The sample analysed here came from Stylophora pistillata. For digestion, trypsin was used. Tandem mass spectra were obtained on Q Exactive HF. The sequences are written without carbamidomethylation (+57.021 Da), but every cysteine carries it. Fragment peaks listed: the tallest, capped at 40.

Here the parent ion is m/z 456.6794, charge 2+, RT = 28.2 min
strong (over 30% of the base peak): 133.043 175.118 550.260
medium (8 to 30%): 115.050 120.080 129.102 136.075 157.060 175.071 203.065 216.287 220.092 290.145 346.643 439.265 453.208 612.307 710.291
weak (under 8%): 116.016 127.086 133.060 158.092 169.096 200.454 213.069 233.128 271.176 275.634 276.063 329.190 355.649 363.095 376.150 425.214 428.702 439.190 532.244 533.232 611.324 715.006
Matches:
1. SDCPYDR - 99%
PTMs: only the fixed ones
Formula: C36H53N11O15S
Monoisotopic mass: 911.3443 Da
Backbone bonds with an ion: 5 of 6
Source protein: Deoxyribonuclease gamma (DNASE1L3, A0A2B4STH0)
Residues: 282-288
Stretches of unproven order: S1-D2
What each peak is: 550.260 y4 | 175.118 y1 | 133.043 C(cam) immonium | 710.291 y5 | 453.208 y3 | 203.065 b2 | 136.075 Y immonium | 346.643 y5-H2O^2 | 175.071 a2 | 290.145 y2 | 275.634 y4^2 | 363.095 b3 | 276.063 internal DC | 158.092 y1-NH3 | 355.649 y5^2 | 376.150 internal PYD | 532.244 y4-H2O | 533.232 y4-NH3